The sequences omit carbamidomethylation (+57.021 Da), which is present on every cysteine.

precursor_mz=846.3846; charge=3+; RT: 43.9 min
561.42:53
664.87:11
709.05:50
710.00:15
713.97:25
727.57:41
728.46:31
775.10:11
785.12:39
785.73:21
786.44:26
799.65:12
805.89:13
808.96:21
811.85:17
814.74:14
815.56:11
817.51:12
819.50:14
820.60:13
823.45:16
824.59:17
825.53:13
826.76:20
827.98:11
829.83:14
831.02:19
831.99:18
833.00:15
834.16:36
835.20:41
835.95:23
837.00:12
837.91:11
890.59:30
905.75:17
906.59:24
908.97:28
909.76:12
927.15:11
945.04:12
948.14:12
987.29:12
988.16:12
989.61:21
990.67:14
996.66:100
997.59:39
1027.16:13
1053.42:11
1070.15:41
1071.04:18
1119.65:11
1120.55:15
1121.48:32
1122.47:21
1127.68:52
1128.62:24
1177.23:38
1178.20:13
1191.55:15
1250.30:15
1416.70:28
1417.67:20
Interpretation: LAVDFPDLPDPQAMFDIEYFR, carrying a calcium ion in place of two protons (+37.947 Da) at an undetermined site [90%]
What each peak is: {"561.42": "b10^2", "709.05": "y11^2", "727.57": "y5", "775.10": "b14^2", "785.12": "y12^2", "834.16": "y13^2", "890.59": "y14^2", "948.14": "y15^2", "989.61": "y7", "990.67": "y7 iso1", "996.66": "y16^2", "1027.16": "b18^2", "1070.15": "y17^2", "1120.55": "y8", "1121.48": "b10", "1122.47": "b10 iso1", "1127.68": "y18^2", "1177.23": "y19^2", "1191.55": "y9", "1416.70": "y11"}

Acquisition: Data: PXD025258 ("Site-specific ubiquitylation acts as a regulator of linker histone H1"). The sample: method: intact protein mass, micrOTOF II ESI-TOF. Proteins were cut into peptides with trypsin. Fragmentation mode: CID. Expect fragment mass errors of up to 0.5 m/z.